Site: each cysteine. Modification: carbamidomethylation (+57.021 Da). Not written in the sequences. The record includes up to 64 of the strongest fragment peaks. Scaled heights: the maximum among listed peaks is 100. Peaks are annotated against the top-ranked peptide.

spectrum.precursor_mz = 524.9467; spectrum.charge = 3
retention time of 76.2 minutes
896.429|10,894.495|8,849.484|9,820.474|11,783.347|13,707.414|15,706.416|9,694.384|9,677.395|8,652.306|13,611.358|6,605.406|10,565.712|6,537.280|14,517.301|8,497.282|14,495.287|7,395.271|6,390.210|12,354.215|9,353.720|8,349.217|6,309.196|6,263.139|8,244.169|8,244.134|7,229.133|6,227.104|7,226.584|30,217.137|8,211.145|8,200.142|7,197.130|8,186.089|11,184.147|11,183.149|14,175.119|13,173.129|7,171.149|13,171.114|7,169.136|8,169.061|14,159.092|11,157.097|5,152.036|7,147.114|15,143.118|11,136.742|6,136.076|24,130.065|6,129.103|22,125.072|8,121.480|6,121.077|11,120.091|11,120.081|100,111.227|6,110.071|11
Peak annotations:
175.119	y1 +R
390.210	y4 +GSA
537.280	y5 +F
652.306	y6 +D
783.347	y7 +M
896.429	y8 +L
694.384	y13^2
186.089	b2 +GQ
677.395	b7
229.133	y2-17
169.061	b2-17
605.406	int(PPLAIL)
120.081	Imm-F
Hits: {"GQPPLAILMDFGSAR": "99%"}
Elemental formula: C70H113N19O20S; Calculated mass: 1571.8130 Da; Error: +3.3 ppm; Bond coverage: 7 of 14; Observed mass: 1571.818 Da; Order taken from the database: G1-Q2, P3-I7, G12-A14

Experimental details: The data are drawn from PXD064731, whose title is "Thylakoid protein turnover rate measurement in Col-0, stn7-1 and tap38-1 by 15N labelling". Sample origin: Arabidopsis thaliana. Proteins were subjected to digestion with trypsin. These are HCD spectra acquired on Orbitrap Exploris 240.